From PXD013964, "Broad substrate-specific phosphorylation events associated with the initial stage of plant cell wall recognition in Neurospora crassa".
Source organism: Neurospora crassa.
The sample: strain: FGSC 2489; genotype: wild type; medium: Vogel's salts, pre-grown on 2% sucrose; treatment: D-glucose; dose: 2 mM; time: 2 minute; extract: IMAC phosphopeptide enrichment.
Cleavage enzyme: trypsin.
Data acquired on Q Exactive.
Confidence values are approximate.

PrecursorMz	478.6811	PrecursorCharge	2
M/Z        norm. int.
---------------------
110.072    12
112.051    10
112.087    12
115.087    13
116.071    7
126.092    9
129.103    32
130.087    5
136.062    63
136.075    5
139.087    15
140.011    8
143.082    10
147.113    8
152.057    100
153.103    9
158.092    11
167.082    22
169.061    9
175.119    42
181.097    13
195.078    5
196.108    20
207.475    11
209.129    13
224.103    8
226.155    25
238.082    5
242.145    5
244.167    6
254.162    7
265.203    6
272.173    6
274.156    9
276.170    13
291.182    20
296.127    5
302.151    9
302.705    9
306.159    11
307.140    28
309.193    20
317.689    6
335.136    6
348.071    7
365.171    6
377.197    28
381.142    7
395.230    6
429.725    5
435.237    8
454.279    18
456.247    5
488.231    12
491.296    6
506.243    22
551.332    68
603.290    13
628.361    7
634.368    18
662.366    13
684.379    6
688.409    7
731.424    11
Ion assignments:
mz,ion
175.119,y1
306.159,y2
377.197,y3
506.243,y4
603.290,y5
302.151,y5++
158.092,y1-NH3
488.231,y4-H2O
365.171,y7-H3PO4++
169.061,b2-H2O
112.087,R-NH3 immonium
Putative peptide: EGS[+79.9663]PEAMR (99%)
Modifications: phosphorylation on S3
Elemental formula: C34H58N11O17PS
Precursor error: +0.6 ppm
Matched intensity: 18%
Backbone bonds with an ion: 5 of 7
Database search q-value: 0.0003
Taxon: Neurospora crassa
Observed mass: 955.348 Da
Residues the ladder does not order: E1-S3